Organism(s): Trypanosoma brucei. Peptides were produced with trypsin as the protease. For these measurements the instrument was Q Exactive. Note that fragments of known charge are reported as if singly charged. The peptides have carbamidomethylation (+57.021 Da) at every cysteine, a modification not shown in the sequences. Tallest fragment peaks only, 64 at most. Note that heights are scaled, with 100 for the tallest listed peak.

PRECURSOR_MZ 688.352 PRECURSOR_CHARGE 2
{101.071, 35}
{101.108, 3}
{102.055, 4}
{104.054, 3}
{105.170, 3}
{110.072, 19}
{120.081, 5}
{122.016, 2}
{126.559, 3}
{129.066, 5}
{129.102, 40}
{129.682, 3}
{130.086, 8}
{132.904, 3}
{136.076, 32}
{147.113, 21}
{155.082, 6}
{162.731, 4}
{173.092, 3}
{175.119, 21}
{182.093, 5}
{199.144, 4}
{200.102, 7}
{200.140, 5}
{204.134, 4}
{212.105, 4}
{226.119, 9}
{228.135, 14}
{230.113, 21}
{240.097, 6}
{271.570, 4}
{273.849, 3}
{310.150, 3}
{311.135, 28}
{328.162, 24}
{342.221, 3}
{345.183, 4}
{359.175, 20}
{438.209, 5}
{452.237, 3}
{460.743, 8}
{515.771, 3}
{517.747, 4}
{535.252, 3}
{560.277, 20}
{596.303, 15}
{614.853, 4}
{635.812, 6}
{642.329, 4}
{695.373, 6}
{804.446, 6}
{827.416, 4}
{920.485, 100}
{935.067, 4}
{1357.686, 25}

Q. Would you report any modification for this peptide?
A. No, there is none to report.

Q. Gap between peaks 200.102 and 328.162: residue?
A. A gap of 128.060 fits glutamine (Q), residue mass 128.059.

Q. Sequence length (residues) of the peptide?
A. It contains 13 residues.

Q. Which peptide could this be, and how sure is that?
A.
1. QAQQPQVSGFTGK - near certain, 99%

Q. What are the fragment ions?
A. 101.071 -> a1, 101.108 -> imm. K, 120.081 -> imm. F, 129.102 -> y1-H2O, 130.086 -> y1-NH3, 147.113 -> y1, 182.093 -> b2-H2O, 200.102 -> b2, 200.140 -> internal QV-CO, 204.134 -> y2, 226.119 -> internal QP, 228.135 -> internal QV, 310.150 -> b3-H2O, 311.135 -> b3-NH3, 328.162 -> b3, 438.209 -> b4-H2O, 452.237 -> y9-NH3(2+), 460.743 -> y9(2+), 515.771 -> y10-H2O(2+), 596.303 -> y6, 695.373 -> y7, 920.485 -> y9

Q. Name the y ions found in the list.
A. y1, y2, y6, y7 and y9.

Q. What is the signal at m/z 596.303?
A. m/z 596.303 is y6: the last 6 residues (SGFTGK), charge 1+.